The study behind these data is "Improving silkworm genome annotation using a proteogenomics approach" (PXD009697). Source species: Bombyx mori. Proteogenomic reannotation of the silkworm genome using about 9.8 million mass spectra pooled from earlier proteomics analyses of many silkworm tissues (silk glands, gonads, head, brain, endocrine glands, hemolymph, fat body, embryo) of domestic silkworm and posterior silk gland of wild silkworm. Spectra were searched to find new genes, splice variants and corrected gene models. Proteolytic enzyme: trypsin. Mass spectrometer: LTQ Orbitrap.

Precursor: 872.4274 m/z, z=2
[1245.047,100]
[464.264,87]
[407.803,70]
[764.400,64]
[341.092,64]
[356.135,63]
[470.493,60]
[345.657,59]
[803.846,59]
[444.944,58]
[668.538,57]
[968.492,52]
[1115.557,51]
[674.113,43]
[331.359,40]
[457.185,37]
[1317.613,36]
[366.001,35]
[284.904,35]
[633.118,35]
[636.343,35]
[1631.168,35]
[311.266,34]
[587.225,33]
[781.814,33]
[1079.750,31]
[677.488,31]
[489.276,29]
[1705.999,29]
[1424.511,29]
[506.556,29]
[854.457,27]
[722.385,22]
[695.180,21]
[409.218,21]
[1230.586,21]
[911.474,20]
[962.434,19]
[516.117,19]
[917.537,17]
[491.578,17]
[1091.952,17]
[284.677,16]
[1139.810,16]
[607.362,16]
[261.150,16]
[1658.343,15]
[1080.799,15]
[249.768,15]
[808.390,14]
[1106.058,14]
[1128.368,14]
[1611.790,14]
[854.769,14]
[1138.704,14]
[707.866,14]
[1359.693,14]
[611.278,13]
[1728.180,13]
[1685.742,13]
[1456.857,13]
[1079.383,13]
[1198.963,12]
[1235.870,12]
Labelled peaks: y5 489.276; y6 636.343; y8 764.400; y9 911.474; y10 968.492; y11 1115.557; y12 1230.586; y13 1317.613; y17^2 808.390; b6-H2O 409.218; b8-H2O 611.278; b11-H2O 962.434
Peptide matches: {"GAGAGLSDFGFGAFSGLGR": "99%"}
Modified residues: none
Monoisotopic mass: 1742.8376 Da
Measured neutral mass: 1742.840 Da